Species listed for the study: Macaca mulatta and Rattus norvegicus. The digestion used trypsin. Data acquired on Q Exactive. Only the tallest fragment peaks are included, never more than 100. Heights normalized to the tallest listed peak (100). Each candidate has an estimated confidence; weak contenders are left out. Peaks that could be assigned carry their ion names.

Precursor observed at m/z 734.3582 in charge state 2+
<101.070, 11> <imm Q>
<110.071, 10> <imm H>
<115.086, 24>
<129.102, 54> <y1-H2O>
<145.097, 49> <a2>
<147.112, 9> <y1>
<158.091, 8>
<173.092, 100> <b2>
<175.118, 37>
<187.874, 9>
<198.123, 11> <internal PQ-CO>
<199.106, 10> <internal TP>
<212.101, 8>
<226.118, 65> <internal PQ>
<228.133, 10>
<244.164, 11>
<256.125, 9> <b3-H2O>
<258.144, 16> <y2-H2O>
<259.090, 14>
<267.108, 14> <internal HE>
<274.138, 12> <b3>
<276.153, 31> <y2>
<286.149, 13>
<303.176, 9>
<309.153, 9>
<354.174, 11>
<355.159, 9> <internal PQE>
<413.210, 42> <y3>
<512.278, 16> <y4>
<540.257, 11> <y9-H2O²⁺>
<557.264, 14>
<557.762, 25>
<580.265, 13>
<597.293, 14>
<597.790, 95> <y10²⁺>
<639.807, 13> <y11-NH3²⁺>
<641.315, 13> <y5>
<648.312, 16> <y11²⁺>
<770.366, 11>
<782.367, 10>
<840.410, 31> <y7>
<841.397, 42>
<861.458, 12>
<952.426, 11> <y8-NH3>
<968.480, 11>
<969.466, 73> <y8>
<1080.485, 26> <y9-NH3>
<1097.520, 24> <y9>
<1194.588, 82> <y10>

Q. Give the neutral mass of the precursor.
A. 1466.702 Da, obtained as 2 × (m/z − 1.00728).

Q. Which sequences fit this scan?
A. {"TATPQEAQEVHEK": "99%"}